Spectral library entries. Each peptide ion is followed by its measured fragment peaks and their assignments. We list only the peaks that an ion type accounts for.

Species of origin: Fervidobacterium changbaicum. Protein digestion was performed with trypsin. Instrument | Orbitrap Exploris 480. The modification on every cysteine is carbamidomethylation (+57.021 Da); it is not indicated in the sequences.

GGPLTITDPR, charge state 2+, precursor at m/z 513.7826
155.082; 2 [internal GP] / 175.119; 12 [y1] / 183.149; 10 [internal PL-CO] / 211.144; 3 [internal PL] / 212.103; 20 [b3] /
215.138; 3 [internal LT] / 255.145; 3 [y2-NH3] / 268.164; 2 [internal GPL] / 272.172; 100 [y2] / 294.182; 3 [internal PLT-H2O] /
297.192; 8 [a4] / 312.192; 4 [internal PLT] / 325.188; 1 [b4] / 398.238; 2 [a5] / 408.223; 4 [b5-H2O] /
426.236; 3 [b5] / 488.243; 2 [y4] / 601.329; 9 [y5] / 641.355; 2 [internal PLTITD] / 702.378; 19 [y6] /
815.462; 5 [y7]
Probability: 99%

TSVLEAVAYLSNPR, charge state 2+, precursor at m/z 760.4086
136.076; 20 [immonium Y] / 175.119; 21 [y1] / 185.165; 16 [internal VL-CO] / 189.087; 20 [b2] / 213.160; 15 [internal VL] /
243.134; 14 [internal LE] / 255.145; 12 [y2-NH3] / 270.145; 46 [b3-H2O] / 272.171; 25 [y2] / 288.155; 30 [b3] /
300.154; 9 [internal EAV] / 314.169; 9 [internal LEA] / 369.189; 7 [y3-NH3] / 386.213; 20 [y3] / 401.243; 7 [b4] /
473.248; 21 [y4] / 512.275; 8 [b5-H2O] / 586.333; 20 [y5] / 601.319; 9 [b6] / 749.395; 47 [y6] /
820.429; 100 [y7] / 919.496; 54 [y8] / 990.540; 61 [y9] / 1119.586; 65 [y10] / 1232.654; 26 [y11]
Probability: 99%